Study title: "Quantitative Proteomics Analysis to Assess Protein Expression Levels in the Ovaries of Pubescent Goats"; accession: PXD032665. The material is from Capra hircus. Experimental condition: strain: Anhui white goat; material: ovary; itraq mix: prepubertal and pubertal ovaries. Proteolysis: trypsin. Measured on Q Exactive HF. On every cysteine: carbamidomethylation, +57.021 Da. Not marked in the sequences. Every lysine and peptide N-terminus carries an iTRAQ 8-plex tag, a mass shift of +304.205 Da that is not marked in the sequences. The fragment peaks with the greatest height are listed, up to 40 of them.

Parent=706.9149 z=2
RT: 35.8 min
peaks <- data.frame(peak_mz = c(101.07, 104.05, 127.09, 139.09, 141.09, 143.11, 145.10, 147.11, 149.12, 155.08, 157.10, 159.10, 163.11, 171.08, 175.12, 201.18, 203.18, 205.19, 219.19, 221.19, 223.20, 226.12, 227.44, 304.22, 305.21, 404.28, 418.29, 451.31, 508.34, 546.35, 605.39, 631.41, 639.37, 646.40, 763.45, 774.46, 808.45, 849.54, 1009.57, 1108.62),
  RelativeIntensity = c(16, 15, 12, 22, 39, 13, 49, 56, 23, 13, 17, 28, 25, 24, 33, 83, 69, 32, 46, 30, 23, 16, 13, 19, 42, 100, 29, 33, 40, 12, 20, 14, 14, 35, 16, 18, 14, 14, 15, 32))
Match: VIEQMGK
Probability: 90%
Modified residues: only the fixed ones
Theoretical neutral mass: 1411.8318 Da
Precursor error: -11.7 ppm
Explained intensity: 27%
Bond coverage: 5 of 6
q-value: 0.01
Assignments:
- b1, 404.28
- tag ion, 305.21
- y2, 508.34
- b3, 646.40
- y1, 451.31
- b4, 774.46
- imm Q, 101.07
- imm M, 104.05
- y3, 639.37